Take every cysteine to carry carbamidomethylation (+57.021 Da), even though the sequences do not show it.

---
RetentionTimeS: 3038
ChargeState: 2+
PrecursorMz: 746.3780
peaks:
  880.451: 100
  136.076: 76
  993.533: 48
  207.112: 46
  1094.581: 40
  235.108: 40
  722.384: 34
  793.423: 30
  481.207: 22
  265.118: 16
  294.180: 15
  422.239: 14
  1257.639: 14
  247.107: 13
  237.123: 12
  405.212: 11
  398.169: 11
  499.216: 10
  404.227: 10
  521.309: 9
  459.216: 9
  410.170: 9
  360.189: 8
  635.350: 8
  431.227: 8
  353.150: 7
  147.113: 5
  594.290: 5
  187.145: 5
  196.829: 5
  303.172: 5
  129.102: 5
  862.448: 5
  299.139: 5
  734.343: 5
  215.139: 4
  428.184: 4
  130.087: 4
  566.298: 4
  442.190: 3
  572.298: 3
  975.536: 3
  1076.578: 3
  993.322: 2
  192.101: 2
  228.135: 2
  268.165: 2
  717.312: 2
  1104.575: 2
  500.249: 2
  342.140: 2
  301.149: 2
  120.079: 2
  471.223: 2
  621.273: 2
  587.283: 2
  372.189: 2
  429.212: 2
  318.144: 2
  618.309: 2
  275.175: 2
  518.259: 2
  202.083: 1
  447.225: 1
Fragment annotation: y1 +K at 147.113; y2 +F at 294.180; y3 +Q at 422.239; y4 +V at 521.309; y5 +N at 635.350; y6 +S at 722.384; y7 +A at 793.423; y8 +S at 880.451; y9 +L at 993.533; y10 +T at 1094.581; y11 +Y at 1257.639; b2 +AY at 235.108; b3 +Y at 398.169; b4 +T at 499.216; y1-H2O at 129.102; y1-NH3 at 130.087; y3-H2O at 404.227; y3-NH3 at 405.212; y8-H2O at 862.448; y9-H2O at 975.536; y10-H2O at 1076.578; b4-H2O at 481.207; b5-H2O at 594.290; a2 at 207.112; a4 at 471.223; internal TL-CO at 187.145; internal SN at 202.083; internal TL at 215.139; internal VQ at 228.135; internal YT-CO at 237.123; internal YT-H2O at 247.107; internal YT at 265.118; internal SNV at 301.149; internal ASNV at 372.189; internal YYT-H2O at 410.170; internal YYT at 428.184; internal SNVQ at 429.212; immonium F at 120.079; immonium Y at 136.076
Proposed sequence: AYYTLSASNVQFK, probability 0.99
Modifications: none | Monoisotopic mass: 1490.7405 Da | Matched intensity: 88% | Bond coverage: 11 of 12 | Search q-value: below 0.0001 | Observed mass: 1490.741 Da | Order not fixed by the main ion series: A1-Y2

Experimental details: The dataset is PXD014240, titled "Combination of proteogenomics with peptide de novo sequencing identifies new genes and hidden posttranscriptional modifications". Organism(s): Sordaria macrospora. Sample details: strain: R19027 (wild type); genotype: wild type; genome: PRJNA391581; material: mycelium; time: 7 days; medium: BMM liquid medium; method: trypsin digestion, pH 8. The protease used was trypsin.